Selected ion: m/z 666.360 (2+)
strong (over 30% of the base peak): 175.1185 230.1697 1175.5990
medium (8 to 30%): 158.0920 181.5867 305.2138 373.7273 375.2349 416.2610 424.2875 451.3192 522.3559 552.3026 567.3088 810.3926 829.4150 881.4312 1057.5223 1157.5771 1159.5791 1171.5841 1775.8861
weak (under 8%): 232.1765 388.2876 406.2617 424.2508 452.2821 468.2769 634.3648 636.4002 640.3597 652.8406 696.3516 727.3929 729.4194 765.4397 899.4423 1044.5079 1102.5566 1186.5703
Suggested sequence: (tmtpro)-TFSSTESLR - 90%
PTMs: a TMTpro tag on the N-terminus
Theoretical neutral mass: 1330.7053 Da
Share of listed intensity explained: 18%
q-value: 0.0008
Protein match: Golgin subfamily A member 2 (Golga2, Q921M4)
Protein positions: 117-125
Order not fixed by the main ion series: F2-S3, T5-E6
Matched peaks:
158.0920  y1-NH3
175.1185  y1
305.2138  whole tag
375.2349  y3
406.2617  b1
640.3597  b3
727.3929  b4
1044.5079  b7

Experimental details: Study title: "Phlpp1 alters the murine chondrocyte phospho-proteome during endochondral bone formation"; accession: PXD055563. Origin (species): Mus musculus. Sample details: material: chondrocytes; extract: total protein (unenriched); fraction: 01. Proteolytic enzyme: trypsin. Acquisition was done on Orbitrap Fusion Lumos.